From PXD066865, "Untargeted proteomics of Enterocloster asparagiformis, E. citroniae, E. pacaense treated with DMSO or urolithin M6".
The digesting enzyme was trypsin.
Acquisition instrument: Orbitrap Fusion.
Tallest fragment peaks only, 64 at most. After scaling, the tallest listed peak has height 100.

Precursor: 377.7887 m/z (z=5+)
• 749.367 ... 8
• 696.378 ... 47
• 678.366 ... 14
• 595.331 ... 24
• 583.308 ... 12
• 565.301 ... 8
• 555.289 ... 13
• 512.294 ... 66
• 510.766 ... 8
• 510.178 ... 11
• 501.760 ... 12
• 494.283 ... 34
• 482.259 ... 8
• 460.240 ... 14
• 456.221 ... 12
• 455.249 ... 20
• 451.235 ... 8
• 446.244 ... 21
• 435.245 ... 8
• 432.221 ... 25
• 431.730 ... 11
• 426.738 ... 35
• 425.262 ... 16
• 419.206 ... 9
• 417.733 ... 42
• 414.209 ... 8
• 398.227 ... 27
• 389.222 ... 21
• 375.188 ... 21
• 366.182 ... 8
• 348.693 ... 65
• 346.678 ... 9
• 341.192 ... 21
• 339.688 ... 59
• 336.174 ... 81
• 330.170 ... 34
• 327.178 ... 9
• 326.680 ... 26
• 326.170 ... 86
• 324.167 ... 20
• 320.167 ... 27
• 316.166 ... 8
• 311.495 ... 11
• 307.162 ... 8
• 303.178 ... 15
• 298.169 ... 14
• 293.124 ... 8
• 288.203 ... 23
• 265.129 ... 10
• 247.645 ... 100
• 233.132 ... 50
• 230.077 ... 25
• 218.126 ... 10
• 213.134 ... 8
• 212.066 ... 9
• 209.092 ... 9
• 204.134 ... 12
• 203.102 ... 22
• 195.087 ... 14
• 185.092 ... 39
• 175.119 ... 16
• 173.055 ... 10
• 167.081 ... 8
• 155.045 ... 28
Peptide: NKPHC[+58.0055]NIGTIGHVDHGK
Estimated confidence: 90%
Precursor neutral mass: 1883.907 Da
Assignments: 204.134 y2, 324.167 y3-NH3, 341.192 y3, 346.678 y6^2, 366.182 y7-H2O^2, 375.188 y7^2, 431.730 y8^2, 456.221 y4, 482.259 y9^2, 501.760 y10-H2O^2, 510.766 y10^2, 555.289 y5, 749.367 y7